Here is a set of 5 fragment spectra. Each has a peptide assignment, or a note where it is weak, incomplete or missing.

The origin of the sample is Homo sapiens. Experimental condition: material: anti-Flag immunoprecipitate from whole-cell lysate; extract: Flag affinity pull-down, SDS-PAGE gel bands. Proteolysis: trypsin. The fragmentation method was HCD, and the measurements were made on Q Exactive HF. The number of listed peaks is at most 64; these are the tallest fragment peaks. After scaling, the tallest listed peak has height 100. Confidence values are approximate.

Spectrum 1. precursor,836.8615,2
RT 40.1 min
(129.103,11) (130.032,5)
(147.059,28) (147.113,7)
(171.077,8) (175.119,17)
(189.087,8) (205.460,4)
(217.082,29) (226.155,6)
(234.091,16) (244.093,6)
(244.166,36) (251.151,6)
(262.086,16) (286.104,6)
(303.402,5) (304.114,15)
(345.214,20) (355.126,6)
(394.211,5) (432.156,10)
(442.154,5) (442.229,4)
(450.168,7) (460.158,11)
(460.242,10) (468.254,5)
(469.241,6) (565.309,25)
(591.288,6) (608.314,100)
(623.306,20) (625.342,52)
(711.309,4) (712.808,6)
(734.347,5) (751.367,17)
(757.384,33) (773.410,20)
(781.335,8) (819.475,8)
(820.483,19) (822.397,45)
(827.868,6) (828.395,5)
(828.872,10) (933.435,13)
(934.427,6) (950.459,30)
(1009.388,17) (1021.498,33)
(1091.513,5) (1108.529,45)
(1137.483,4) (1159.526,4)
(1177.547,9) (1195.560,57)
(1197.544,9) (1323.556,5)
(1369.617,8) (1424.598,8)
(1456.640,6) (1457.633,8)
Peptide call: TDSC[+71.0371]SSAQAQYDTPK
ID confidence: 90%
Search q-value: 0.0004
Order not fixed by the main ion series: T1-D2
Annotated peaks:
(129.103,11)[y1-H2O] (130.032,5)[n/a]
(147.059,28)[n/a] (147.113,7)[y1]
(171.077,8)[n/a] (175.119,17)[n/a]
(189.087,8)[a2] (205.460,4)[n/a]
(217.082,29)[b2] (226.155,6)[y2-H2O]
(234.091,16)[int(SC[+71.0371]-CO)] (244.093,6)[n/a]
(244.166,36)[y2] (251.151,6)[n/a]
(262.086,16)[int(SC[+71.0371])] (286.104,6)[b3-H2O]
(303.402,5)[n/a] (304.114,15)[b3]
(345.214,20)[y3] (355.126,6)[n/a]
(394.211,5)[n/a] (432.156,10)[n/a]
(442.154,5)[n/a] (442.229,4)[y4-H2O]
(450.168,7)[n/a] (460.158,11)[n/a]
(460.242,10)[y4] (468.254,5)[n/a]
(469.241,6)[n/a] (565.309,25)[n/a]
(591.288,6)[n/a] (608.314,100)[n/a]
(623.306,20)[y5] (625.342,52)[n/a]
(711.309,4)[n/a] (712.808,6)[n/a]
(734.347,5)[n/a] (751.367,17)[y6]
(757.384,33)[n/a] (773.410,20)[n/a]
(781.335,8)[n/a] (819.475,8)[n/a]
(820.483,19)[n/a] (822.397,45)[y7]
(827.868,6)[n/a] (828.395,5)[n/a]
(828.872,10)[n/a] (933.435,13)[y8-NH3]
(934.427,6)[n/a] (950.459,30)[y8]
(1009.388,17)[n/a] (1021.498,33)[y9]
(1091.513,5)[y10-NH3] (1108.529,45)[y10]
(1137.483,4)[n/a] (1159.526,4)[n/a]
(1177.547,9)[y11-H2O] (1195.560,57)[y11]
(1197.544,9)[n/a] (1323.556,5)[n/a]
(1369.617,8)[y12] (1424.598,8)[n/a]
(1456.640,6)[y13] (1457.633,8)[y13 iso1]

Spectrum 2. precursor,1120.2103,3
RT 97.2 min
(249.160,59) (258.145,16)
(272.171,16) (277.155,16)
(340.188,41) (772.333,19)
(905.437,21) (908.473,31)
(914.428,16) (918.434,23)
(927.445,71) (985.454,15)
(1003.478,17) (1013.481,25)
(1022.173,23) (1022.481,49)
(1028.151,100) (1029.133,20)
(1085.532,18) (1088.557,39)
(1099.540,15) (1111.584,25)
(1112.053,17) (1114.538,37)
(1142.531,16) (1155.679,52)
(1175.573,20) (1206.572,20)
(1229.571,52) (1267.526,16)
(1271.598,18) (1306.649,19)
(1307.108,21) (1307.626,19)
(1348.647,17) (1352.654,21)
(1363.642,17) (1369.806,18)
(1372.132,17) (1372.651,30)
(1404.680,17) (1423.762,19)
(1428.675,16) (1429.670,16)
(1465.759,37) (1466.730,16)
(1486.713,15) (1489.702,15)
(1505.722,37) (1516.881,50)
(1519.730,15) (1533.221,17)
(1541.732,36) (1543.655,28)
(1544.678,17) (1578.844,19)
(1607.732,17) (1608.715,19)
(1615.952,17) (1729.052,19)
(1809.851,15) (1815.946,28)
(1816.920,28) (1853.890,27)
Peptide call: YLPELMAEKDSLDPSFTHAMQLLTAEIEK plus a potassium ion in place of a proton (+37.956 Da), site not determined
ID confidence: 40%
Annotated peaks:
(249.160,59)[a2] (258.145,16)[y2-H2O]
(272.171,16)[n/a] (277.155,16)[b2]
(340.188,41)[int(LPE)] (772.333,19)[b13 2+]
(905.437,21)[n/a] (908.473,31)[y16 2+]
(914.428,16)[n/a] (918.434,23)[n/a]
(927.445,71)[n/a] (985.454,15)[n/a]
(1003.478,17)[n/a] (1013.481,25)[n/a]
(1022.173,23)[n/a] (1022.481,49)[n/a]
(1028.151,100)[y27 3+] (1029.133,20)[n/a]
(1085.532,18)[n/a] (1088.557,39)[n/a]
(1099.540,15)[n/a] (1111.584,25)[n/a]
(1112.053,17)[n/a] (1114.538,37)[precursor-NH3 3+]
(1142.531,16)[y20 2+] (1155.679,52)[n/a]
(1175.573,20)[n/a] (1206.572,20)[y21 2+]
(1229.571,52)[n/a] (1267.526,16)[n/a]
(1271.598,18)[n/a] (1306.649,19)[n/a]
(1307.108,21)[n/a] (1307.626,19)[n/a]
(1348.647,17)[n/a] (1352.654,21)[n/a]
(1363.642,17)[y24-NH3 2+] (1369.806,18)[n/a]
(1372.132,17)[y24 2+] (1372.651,30)[n/a]
(1404.680,17)[n/a] (1423.762,19)[n/a]
(1428.675,16)[b12] (1429.670,16)[b12 iso1]
(1465.759,37)[n/a] (1466.730,16)[n/a]
(1486.713,15)[n/a] (1489.702,15)[n/a]
(1505.722,37)[n/a] (1516.881,50)[n/a]
(1519.730,15)[n/a] (1533.221,17)[b27-H2O 2+]
(1541.732,36)[y27 2+] (1543.655,28)[b13]
(1544.678,17)[n/a] (1578.844,19)[n/a]
(1607.732,17)[n/a] (1608.715,19)[n/a]
(1615.952,17)[n/a] (1729.052,19)[n/a]
(1809.851,15)[n/a] (1815.946,28)[y16]
(1816.920,28)[n/a] (1853.890,27)[n/a]

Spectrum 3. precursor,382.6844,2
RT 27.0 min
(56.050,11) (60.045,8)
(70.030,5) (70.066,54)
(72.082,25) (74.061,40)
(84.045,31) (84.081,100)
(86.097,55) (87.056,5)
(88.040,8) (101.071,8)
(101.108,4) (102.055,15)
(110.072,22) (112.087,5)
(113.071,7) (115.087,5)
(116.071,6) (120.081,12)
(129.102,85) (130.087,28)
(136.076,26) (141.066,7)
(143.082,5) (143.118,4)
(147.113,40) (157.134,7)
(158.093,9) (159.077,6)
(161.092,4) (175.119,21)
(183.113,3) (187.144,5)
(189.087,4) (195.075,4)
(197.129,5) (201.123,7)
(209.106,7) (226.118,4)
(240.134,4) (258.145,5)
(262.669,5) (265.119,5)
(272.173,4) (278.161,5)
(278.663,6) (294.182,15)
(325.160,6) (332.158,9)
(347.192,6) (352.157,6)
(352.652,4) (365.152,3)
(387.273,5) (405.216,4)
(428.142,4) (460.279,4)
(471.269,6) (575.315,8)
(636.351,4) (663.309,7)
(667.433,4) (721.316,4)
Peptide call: TGSNE[-18.0106]FK
ID confidence: 50%
Alternative assignments: TGS[-18.0106]NEFK (40%)
The doubt is over which residue is modified.
Annotated peaks, taking the likeliest candidate:
(56.050,11)[n/a] (60.045,8)[imm(S)]
(70.030,5)[n/a] (70.066,54)[n/a]
(72.082,25)[n/a] (74.061,40)[a1]
(84.045,31)[n/a] (84.081,100)[imm(K-NH3)]
(86.097,55)[n/a] (87.056,5)[imm(N)]
(88.040,8)[n/a] (101.071,8)[n/a]
(101.108,4)[imm(K)] (102.055,15)[n/a]
(110.072,22)[n/a] (112.087,5)[n/a]
(113.071,7)[n/a] (115.087,5)[n/a]
(116.071,6)[n/a] (120.081,12)[imm(F)]
(129.102,85)[y1-H2O] (130.087,28)[y1-NH3]
(136.076,26)[n/a] (141.066,7)[b2-H2O]
(143.082,5)[n/a] (143.118,4)[n/a]
(147.113,40)[y1] (157.134,7)[n/a]
(158.093,9)[n/a] (159.077,6)[b2]
(161.092,4)[n/a] (175.119,21)[n/a]
(183.113,3)[n/a] (187.144,5)[n/a]
(189.087,4)[n/a] (195.075,4)[n/a]
(197.129,5)[n/a] (201.123,7)[n/a]
(209.106,7)[n/a] (226.118,4)[n/a]
(240.134,4)[n/a] (258.145,5)[n/a]
(262.669,5)[n/a] (265.119,5)[n/a]
(272.173,4)[n/a] (278.161,5)[n/a]
(278.663,6)[n/a] (294.182,15)[y2]
(325.160,6)[n/a] (332.158,9)[y6 2+]
(347.192,6)[n/a] (352.157,6)[n/a]
(352.652,4)[n/a] (365.152,3)[n/a]
(387.273,5)[n/a] (405.216,4)[y3]
(428.142,4)[n/a] (460.279,4)[n/a]
(471.269,6)[n/a] (575.315,8)[n/a]
(636.351,4)[n/a] (663.309,7)[y6]
(667.433,4)[n/a] (721.316,4)[n/a]

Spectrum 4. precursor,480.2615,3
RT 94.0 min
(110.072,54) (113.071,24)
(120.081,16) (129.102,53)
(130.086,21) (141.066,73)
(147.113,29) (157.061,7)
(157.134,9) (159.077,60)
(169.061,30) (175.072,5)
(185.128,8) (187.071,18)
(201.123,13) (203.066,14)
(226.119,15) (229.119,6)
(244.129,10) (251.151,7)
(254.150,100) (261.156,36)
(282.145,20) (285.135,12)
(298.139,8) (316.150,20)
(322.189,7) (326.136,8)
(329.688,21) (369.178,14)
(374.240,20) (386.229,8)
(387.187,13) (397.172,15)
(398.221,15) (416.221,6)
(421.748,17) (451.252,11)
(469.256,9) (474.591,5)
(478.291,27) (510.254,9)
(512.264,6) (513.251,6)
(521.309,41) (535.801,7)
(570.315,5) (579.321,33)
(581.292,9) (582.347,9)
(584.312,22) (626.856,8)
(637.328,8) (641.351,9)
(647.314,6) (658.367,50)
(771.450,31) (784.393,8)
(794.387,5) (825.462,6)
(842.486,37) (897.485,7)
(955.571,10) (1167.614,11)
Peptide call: DALSD[-18.0106]LALHFLNK
ID confidence: 35%
Alternative assignments: DALS[-18.0106]DLALHFLNK (25%); D[-18.0106]ALSDLALHFLNK (20%)
The doubt is over which residue is modified.
Annotated peaks, taking the likeliest candidate:
(110.072,54)[imm(H)] (113.071,24)[n/a]
(120.081,16)[imm(F)] (129.102,53)[y1-H2O]
(130.086,21)[y1-NH3] (141.066,73)[n/a]
(147.113,29)[y1] (157.061,7)[n/a]
(157.134,9)[int(AL-CO)] (159.077,60)[a2]
(169.061,30)[b2-H2O] (175.072,5)[n/a]
(185.128,8)[int(AL)] (187.071,18)[b2]
(201.123,13)[int(LS)] (203.066,14)[n/a]
(226.119,15)[n/a] (229.119,6)[n/a]
(244.129,10)[y2-NH3] (251.151,7)[int(LH)]
(254.150,100)[n/a] (261.156,36)[y2]
(282.145,20)[b3-H2O] (285.135,12)[int(HF)]
(298.139,8)[int(LSD[-18.0106])] (316.150,20)[n/a]
(322.189,7)[int(ALH)] (326.136,8)[n/a]
(329.688,21)[y5 2+] (369.178,14)[b4-H2O]
(374.240,20)[y3] (386.229,8)[y6 2+]
(387.187,13)[b4] (397.172,15)[n/a]
(398.221,15)[int(LHF)] (416.221,6)[n/a]
(421.748,17)[y7 2+] (451.252,11)[n/a]
(469.256,9)[int(ALHF)] (474.591,5)[precursor-NH3 3+]
(478.291,27)[y8 2+] (510.254,9)[n/a]
(512.264,6)[int(HFLN)] (513.251,6)[n/a]
(521.309,41)[y4] (535.801,7)[n/a]
(570.315,5)[y10 2+] (579.321,33)[n/a]
(581.292,9)[n/a] (582.347,9)[n/a]
(584.312,22)[n/a] (626.856,8)[y11 2+]
(637.328,8)[n/a] (641.351,9)[n/a]
(647.314,6)[n/a] (658.367,50)[y5]
(771.450,31)[y6] (784.393,8)[n/a]
(794.387,5)[n/a] (825.462,6)[y7-NH3]
(842.486,37)[y7] (897.485,7)[n/a]
(955.571,10)[y8] (1167.614,11)[n/a]

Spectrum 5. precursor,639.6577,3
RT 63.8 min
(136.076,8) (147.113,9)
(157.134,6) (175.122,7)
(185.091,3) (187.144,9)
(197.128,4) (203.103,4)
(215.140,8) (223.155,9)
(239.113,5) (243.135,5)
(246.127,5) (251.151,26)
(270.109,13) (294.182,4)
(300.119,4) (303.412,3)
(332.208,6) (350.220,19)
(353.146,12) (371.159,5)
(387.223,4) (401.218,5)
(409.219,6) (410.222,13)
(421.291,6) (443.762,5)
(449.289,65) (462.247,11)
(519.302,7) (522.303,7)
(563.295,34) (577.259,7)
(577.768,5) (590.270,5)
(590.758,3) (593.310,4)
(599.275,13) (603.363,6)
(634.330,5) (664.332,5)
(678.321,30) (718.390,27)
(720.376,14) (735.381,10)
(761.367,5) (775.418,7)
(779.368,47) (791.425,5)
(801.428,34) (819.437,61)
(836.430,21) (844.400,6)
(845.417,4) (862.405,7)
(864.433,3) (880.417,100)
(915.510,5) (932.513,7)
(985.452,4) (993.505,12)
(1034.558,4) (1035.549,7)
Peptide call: HLVVPGDTITTDTGFM[+57.0215]R
ID confidence: 40%
Alternative assignments: HLVVPGDTITTD[+57.0215]TGFMR (30%)
The doubt is over which residue is modified.
Annotated peaks, taking the likeliest candidate:
(136.076,8)[n/a] (147.113,9)[n/a]
(157.134,6)[n/a] (175.122,7)[y1]
(185.091,3)[n/a] (187.144,9)[n/a]
(197.128,4)[n/a] (203.103,4)[n/a]
(215.140,8)[n/a] (223.155,9)[a2]
(239.113,5)[n/a] (243.135,5)[n/a]
(246.127,5)[n/a] (251.151,26)[b2]
(270.109,13)[int(PGD)] (294.182,4)[n/a]
(300.119,4)[n/a] (303.412,3)[n/a]
(332.208,6)[b3-H2O] (350.220,19)[b3]
(353.146,12)[n/a] (371.159,5)[int(PGDT)]
(387.223,4)[n/a] (401.218,5)[b8-H2O 2+]
(409.219,6)[n/a] (410.222,13)[b8 2+]
(421.291,6)[a4] (443.762,5)[n/a]
(449.289,65)[b4] (462.247,11)[n/a]
(519.302,7)[n/a] (522.303,7)[n/a]
(563.295,34)[n/a] (577.259,7)[n/a]
(577.768,5)[n/a] (590.270,5)[n/a]
(590.758,3)[n/a] (593.310,4)[n/a]
(599.275,13)[n/a] (603.363,6)[b6]
(634.330,5)[n/a] (664.332,5)[n/a]
(678.321,30)[n/a] (718.390,27)[b7]
(720.376,14)[n/a] (735.381,10)[n/a]
(761.367,5)[n/a] (775.418,7)[n/a]
(779.368,47)[n/a] (791.425,5)[n/a]
(801.428,34)[b8-H2O] (819.437,61)[b8]
(836.430,21)[n/a] (844.400,6)[n/a]
(845.417,4)[n/a] (862.405,7)[n/a]
(864.433,3)[n/a] (880.417,100)[n/a]
(915.510,5)[n/a] (932.513,7)[n/a]
(985.452,4)[y8] (993.505,12)[n/a]
(1034.558,4)[n/a] (1035.549,7)[n/a]